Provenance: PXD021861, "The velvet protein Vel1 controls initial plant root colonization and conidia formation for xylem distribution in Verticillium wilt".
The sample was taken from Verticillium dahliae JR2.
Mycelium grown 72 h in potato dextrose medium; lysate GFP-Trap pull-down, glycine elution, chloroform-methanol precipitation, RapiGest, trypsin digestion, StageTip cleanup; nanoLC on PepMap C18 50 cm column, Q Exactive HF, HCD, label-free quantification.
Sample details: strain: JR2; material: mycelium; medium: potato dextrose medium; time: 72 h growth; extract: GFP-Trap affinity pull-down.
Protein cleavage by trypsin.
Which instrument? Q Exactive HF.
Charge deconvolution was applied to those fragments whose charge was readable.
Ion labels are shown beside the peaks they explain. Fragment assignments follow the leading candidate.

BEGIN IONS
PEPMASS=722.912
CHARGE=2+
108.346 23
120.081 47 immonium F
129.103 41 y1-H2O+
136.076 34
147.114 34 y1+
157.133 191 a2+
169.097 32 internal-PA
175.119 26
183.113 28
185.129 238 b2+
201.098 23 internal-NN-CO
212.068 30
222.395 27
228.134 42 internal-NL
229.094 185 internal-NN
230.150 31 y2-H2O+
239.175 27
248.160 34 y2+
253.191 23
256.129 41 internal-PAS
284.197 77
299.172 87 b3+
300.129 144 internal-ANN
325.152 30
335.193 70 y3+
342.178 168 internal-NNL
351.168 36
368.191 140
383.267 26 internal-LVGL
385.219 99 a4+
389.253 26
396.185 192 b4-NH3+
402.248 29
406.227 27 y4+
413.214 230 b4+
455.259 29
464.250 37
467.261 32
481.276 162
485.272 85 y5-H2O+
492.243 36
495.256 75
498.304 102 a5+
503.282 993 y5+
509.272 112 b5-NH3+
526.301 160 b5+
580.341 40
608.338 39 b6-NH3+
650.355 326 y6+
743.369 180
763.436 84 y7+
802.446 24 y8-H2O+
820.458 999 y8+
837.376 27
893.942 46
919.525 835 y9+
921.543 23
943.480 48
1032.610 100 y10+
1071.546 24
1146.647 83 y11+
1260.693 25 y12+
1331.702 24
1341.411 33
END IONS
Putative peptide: IANNLVGLFPASTK - secure
Calculated mass: 1443.8086 Da; Bonds covered: 12 of 13